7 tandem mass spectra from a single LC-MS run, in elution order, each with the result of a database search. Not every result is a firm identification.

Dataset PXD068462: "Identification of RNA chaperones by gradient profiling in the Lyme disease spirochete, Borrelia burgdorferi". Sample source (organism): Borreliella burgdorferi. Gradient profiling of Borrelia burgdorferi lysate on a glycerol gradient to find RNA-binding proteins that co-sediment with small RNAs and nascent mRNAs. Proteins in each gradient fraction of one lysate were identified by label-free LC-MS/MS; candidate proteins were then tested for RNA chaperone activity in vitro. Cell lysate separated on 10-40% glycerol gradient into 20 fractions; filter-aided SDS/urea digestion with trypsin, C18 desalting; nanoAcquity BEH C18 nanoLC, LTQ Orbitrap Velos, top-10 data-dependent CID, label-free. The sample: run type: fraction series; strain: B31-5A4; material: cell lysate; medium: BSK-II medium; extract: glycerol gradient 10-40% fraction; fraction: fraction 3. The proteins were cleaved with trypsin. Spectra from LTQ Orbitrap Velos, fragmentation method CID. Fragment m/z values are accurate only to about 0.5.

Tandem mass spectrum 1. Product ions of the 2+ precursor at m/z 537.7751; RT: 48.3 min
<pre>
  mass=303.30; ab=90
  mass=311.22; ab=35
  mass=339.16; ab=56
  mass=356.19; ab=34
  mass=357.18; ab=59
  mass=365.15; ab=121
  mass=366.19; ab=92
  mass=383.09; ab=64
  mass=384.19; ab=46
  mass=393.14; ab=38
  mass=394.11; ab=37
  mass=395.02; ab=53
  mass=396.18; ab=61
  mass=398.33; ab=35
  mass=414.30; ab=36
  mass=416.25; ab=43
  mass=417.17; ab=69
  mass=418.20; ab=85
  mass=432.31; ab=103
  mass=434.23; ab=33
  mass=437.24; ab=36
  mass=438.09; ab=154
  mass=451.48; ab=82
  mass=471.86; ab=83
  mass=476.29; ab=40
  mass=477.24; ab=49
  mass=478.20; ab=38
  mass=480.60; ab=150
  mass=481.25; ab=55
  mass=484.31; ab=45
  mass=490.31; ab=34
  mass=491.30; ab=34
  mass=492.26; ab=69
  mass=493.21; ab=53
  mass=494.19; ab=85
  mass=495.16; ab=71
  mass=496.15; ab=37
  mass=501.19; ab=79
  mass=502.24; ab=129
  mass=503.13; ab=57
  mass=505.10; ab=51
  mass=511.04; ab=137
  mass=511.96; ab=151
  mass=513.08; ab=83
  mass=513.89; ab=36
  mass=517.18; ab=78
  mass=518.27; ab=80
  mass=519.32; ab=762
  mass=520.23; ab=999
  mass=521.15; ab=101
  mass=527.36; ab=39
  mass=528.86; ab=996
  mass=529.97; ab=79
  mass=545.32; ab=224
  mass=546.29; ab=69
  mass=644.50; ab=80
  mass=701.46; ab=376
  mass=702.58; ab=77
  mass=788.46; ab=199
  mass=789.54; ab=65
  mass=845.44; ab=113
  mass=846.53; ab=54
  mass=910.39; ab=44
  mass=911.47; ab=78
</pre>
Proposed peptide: NN(deam)GSGVLEGVK 0.95
Calculated mass: 1073.5353 Da
Precursor mass error: +0.3 ppm
Bonds covered: 7 of 10
Order not shown by the fragments: N1-N2, G9-K11
Peak labels: y3 at 303.30, b4-H2O at 356.19, b4-NH3 at 357.18, y4 at 432.31, a6 at 502.24, y5-H2O at 527.36, precursor-H2O²⁺ at 528.86, y5 at 545.32, y5 M+1 at 546.29, y6 at 644.50, y7 at 701.46, y7 M+1 at 702.58, y8 at 788.46, y8 M+1 at 789.54, y9 at 845.44, y9 M+1 at 846.53, b10-H2O at 910.39, b10-NH3 at 911.47

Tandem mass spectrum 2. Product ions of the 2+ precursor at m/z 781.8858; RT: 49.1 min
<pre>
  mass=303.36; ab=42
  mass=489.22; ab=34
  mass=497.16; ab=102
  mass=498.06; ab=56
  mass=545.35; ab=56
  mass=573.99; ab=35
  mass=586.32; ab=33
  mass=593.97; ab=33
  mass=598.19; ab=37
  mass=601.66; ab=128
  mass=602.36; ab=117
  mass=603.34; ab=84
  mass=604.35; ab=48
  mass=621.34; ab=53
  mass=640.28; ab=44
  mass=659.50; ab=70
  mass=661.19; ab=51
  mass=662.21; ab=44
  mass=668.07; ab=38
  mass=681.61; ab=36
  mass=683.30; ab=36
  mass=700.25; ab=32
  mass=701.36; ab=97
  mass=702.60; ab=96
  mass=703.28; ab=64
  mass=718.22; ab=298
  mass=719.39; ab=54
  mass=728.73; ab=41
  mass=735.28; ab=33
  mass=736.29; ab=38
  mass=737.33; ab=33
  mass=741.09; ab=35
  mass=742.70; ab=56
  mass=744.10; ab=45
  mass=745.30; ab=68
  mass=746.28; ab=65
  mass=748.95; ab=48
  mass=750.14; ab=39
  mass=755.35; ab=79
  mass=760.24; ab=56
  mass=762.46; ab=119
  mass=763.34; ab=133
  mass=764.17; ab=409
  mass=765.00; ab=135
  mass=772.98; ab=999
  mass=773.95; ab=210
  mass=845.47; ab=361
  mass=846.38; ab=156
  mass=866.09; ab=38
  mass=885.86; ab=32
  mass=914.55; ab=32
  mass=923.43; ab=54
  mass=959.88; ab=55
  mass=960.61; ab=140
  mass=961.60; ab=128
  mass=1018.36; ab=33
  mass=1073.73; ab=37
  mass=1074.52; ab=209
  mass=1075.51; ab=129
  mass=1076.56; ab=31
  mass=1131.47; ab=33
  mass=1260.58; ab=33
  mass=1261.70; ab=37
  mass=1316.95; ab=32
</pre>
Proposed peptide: GTSDKNN(deam)GSGVLEGVK 0.98
Calculated mass: 1561.7584 Da
Precursor mass error: -0.9 ppm
Bonds covered: 7 of 15
Order not shown by the fragments: G1-D4, G8-V11, G14-K16
Peak labels: y3 at 303.36, b5 at 489.22, y5 at 545.35, b6-NH3 at 586.32, y12²⁺ at 601.66, b7-H2O at 700.25, y7 or b7-NH3 at 701.36, b7 at 718.22, b7 M+1 at 719.39, precursor-H2O²⁺ at 772.98, y9 at 845.47, y9 M+1 at 846.38, y10 at 960.61, b11 at 1018.36, y11 at 1074.52, y11 M+1 at 1075.51, b12 at 1131.47, b13 at 1260.58

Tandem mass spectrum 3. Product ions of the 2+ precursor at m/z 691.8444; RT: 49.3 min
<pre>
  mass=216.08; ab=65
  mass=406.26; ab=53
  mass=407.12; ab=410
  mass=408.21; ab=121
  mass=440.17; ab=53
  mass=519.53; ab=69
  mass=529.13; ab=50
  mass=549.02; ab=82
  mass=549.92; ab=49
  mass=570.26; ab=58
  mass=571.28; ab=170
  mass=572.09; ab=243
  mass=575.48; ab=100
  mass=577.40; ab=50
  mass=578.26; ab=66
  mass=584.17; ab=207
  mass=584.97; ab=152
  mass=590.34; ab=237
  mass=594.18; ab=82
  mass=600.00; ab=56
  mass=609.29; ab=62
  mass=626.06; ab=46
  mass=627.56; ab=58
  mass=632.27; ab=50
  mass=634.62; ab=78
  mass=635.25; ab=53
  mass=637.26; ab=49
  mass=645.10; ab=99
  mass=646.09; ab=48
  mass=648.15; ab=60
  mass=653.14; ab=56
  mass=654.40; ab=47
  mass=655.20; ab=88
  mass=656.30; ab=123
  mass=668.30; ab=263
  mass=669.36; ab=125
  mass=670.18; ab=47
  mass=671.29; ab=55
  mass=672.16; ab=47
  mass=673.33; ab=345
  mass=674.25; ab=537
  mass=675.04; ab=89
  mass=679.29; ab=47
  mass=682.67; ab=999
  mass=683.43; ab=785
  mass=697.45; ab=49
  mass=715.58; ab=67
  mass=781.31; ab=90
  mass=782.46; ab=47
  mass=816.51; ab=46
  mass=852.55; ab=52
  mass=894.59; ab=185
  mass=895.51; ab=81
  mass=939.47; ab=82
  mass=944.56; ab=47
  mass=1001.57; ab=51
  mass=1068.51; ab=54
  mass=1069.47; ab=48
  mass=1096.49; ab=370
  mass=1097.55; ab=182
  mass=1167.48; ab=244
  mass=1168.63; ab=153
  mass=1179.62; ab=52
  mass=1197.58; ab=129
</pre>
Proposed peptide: NTAN(deam)SLIYQTEK 0.95
Calculated mass: 1381.6725 Da
Precursor mass error: +1.2 ppm
Bonds covered: 5 of 11
Order not shown by the fragments: N1-T2, N4-S5, Y8-K12
Peak labels: b2 at 216.08, y9²⁺ at 549.02, y10-H2O²⁺ at 575.48, b6-H2O or y10²⁺ at 584.17, y5 at 668.30, y5 M+1 at 669.36, precursor-H2O²⁺ at 682.67, b7-H2O at 697.45, y6 at 781.31, y6 M+1 at 782.46, y7 at 894.59, y7 M+1 at 895.51, y9 at 1096.49, y9 M+1 at 1097.55, y10 at 1167.48, y10 M+1 at 1168.63

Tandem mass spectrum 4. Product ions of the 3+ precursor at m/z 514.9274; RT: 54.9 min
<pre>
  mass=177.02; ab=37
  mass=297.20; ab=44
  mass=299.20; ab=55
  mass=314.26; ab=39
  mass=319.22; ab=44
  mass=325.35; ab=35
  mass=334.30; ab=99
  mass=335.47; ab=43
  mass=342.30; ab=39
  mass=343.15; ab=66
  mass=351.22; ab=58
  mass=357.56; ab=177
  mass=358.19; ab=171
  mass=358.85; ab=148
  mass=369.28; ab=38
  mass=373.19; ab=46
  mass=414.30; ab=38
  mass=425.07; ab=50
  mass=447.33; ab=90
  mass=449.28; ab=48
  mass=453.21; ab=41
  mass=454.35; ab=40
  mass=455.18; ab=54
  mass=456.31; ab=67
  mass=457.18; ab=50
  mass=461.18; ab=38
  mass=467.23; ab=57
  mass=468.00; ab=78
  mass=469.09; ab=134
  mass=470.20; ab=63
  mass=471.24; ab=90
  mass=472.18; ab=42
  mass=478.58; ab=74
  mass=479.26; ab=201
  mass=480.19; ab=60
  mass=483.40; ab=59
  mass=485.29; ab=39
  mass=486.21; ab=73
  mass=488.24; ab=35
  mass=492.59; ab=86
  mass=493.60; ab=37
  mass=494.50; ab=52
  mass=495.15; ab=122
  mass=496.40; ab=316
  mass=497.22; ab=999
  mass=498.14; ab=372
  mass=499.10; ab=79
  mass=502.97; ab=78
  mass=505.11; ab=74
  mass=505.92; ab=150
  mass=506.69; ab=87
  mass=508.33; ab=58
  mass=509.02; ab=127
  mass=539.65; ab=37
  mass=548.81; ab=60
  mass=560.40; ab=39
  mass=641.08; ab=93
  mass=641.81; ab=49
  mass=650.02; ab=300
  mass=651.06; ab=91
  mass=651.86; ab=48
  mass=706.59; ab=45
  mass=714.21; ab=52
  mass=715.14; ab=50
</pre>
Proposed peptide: MIINHN(deam)TSAINASR 0.65; alternatively MIIN(deam)HNTSAINASR 0.20
The fragments leave the site open.
Peak labels for the leading candidate: b3 at 358.19, y4 at 447.33, b9²⁺ at 492.59, precursor-H2O³⁺ at 509.02, y5 at 560.40, y12-H2O²⁺ or b12²⁺ at 641.08, y12²⁺ at 650.02

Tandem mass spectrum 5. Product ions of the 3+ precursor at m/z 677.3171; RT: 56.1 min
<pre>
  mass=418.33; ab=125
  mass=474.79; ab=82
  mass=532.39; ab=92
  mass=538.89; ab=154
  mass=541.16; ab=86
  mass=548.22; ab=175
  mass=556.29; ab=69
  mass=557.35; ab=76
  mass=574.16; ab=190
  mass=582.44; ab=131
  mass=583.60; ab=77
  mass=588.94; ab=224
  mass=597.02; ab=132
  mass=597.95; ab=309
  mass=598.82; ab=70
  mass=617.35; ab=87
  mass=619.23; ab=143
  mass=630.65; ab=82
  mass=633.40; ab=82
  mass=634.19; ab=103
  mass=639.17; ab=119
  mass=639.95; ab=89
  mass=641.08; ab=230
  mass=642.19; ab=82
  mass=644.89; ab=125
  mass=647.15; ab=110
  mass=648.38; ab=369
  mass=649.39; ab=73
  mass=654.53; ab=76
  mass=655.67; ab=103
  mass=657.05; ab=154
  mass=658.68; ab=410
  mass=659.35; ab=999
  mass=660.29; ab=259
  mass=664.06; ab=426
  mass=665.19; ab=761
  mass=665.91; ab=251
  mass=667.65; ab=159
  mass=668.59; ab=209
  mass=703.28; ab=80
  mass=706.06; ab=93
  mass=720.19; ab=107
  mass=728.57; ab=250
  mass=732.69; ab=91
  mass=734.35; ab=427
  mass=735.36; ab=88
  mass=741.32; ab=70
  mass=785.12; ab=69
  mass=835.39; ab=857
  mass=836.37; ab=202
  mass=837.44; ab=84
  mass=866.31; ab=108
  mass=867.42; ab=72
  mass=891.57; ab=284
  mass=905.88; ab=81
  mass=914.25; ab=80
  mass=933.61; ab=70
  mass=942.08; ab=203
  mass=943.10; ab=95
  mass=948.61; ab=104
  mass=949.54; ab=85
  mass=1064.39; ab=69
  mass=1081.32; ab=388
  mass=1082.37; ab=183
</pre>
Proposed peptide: SNGTTLEYSQITDADNATK picked at isotope +1 0.99
Calculated mass: 2027.9284 Da
Bonds covered: 13 of 18
Order not shown by the fragments: S1-N2, G3-T5, D15-A17
Peak labels: y8²⁺ at 418.33, y9²⁺ at 474.79, y10²⁺ at 538.89, b10²⁺ at 541.16, y5 at 548.22, b6-H2O at 556.29, b6-NH3 at 557.35, b6 at 574.16, y11²⁺ at 582.44, b11²⁺ at 597.95, y6 at 619.23, b12²⁺ at 648.38, y12²⁺ at 664.06, b7 at 703.28, b13²⁺ at 706.06, y13²⁺ at 728.57, y7 at 734.35, y7 M+1 at 735.36, b14²⁺ at 741.32, y14²⁺ at 785.12, y8 or y15²⁺ at 835.39, b8 at 866.31, b8 M+1 at 867.42, b17²⁺ at 891.57, y17²⁺ at 914.25, b18²⁺ at 942.08, y9 at 948.61, b10-NH3 at 1064.39, b10 at 1081.32, b10 M+1 at 1082.37

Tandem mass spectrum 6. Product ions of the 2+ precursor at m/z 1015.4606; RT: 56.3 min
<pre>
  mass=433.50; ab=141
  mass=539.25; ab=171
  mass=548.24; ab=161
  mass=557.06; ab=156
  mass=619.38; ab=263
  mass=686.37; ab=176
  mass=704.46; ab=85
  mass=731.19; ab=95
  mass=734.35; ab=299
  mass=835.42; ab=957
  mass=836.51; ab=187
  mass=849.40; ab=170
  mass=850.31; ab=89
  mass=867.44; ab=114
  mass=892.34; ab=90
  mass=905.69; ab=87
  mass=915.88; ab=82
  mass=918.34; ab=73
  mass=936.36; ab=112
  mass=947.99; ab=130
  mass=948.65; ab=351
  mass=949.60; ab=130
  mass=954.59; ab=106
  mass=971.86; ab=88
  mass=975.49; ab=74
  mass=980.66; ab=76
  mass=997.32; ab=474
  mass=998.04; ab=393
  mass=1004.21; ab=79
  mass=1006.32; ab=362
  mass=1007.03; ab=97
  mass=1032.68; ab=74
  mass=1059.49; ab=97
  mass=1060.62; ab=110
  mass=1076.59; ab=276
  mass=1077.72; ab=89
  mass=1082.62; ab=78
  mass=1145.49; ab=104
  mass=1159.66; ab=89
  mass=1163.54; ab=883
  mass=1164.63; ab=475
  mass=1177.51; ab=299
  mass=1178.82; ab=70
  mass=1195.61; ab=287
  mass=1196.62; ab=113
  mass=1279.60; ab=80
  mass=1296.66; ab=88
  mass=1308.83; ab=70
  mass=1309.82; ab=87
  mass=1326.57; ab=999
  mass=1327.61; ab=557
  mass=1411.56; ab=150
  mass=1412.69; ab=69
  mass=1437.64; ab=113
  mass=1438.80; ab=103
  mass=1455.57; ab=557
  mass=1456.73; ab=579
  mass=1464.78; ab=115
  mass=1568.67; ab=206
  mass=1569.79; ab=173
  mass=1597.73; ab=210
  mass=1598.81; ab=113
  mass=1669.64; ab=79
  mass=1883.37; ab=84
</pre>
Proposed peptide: SN(deam)GTTLEYSQITN(deam)ADNATK 0.95
Calculated mass: 2028.9124 Da
Precursor mass error: -2.8 ppm
Bonds covered: 12 of 18
Order not shown by the fragments: S1-T4, N16-K19
Peak labels: y10²⁺ at 539.25, y5 at 548.24, y6 at 619.38, b7-H2O at 686.37, b7 at 704.46, y7 at 734.35, y8 at 835.42, y8 M+1 at 836.51, b8-H2O at 849.40, b8 at 867.44, y17-H2O²⁺ at 905.69, b9-H2O at 936.36, y9 at 948.65, y9 M+1 at 949.60, precursor-H2O²⁺ at 1006.32, y10-NH3 at 1059.49, y10 at 1076.59, y10 M+1 at 1077.72, b10 at 1082.62, y11-H2O at 1145.49, y11 at 1163.54, y11 M+1 at 1164.63, b11-H2O at 1177.51, b11 at 1195.61, b11 M+1 at 1196.62, b12-NH3 at 1279.60, b12 at 1296.66, y12 at 1326.57, y12 M+1 at 1327.61, b13 at 1411.56, b13 M+1 at 1412.69, y13-H2O at 1437.64, y13-H2O M+1 at 1438.80, y13 at 1455.57, y13 M+1 at 1456.73, y14 at 1568.67, y14 M+1 at 1569.79, b15 at 1597.73, b15 M+1 at 1598.81, y15 at 1669.64

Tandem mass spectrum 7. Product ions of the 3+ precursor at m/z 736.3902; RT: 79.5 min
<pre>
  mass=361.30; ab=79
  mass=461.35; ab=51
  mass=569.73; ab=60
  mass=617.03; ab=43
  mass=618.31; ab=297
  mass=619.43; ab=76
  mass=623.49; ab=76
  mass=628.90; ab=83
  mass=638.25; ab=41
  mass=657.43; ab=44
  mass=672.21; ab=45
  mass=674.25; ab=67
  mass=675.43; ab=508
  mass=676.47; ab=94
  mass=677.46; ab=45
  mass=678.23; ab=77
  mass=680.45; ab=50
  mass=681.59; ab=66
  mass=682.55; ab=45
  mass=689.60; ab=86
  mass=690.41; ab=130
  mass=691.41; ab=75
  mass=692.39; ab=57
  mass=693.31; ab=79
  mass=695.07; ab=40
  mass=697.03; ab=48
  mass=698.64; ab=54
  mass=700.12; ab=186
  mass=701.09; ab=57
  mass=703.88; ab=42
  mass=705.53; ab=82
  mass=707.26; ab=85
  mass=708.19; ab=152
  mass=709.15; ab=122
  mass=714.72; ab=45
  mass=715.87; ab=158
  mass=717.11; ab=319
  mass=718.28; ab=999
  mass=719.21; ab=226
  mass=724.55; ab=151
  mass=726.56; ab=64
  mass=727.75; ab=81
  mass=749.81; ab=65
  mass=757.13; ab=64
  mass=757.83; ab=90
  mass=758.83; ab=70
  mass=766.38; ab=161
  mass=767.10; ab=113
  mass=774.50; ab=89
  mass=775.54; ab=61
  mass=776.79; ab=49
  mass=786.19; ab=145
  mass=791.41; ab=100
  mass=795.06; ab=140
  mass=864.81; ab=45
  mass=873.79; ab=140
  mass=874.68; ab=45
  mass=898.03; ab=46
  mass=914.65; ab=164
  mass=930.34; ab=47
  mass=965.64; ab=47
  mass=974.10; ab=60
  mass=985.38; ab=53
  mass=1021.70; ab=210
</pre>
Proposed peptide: AFELTQTPSSVEAAVGGTVTIK picked at isotope +1 0.90
Calculated mass: 2205.1529 Da
Bonds covered: 8 of 21
Order not shown by the fragments: A1-L4, T5-Q6, P8-A14, G17-V19, I21-K22
Peak labels: y3 at 361.30, b4 at 461.35, y6 at 618.31, y6 M+1 at 619.43, y7-H2O at 657.43, y7 at 675.43, y7 M+1 at 676.47, b6 at 690.41, b6 M+1 at 691.41, b14²⁺ at 717.11, b15²⁺ at 766.38, y8 at 774.50, b7 at 791.41, b16²⁺ at 795.06, y18²⁺ or b18²⁺ at 873.79, b19-H2O²⁺ at 914.65, b20²⁺ at 974.10, b21-H2O²⁺ at 1021.70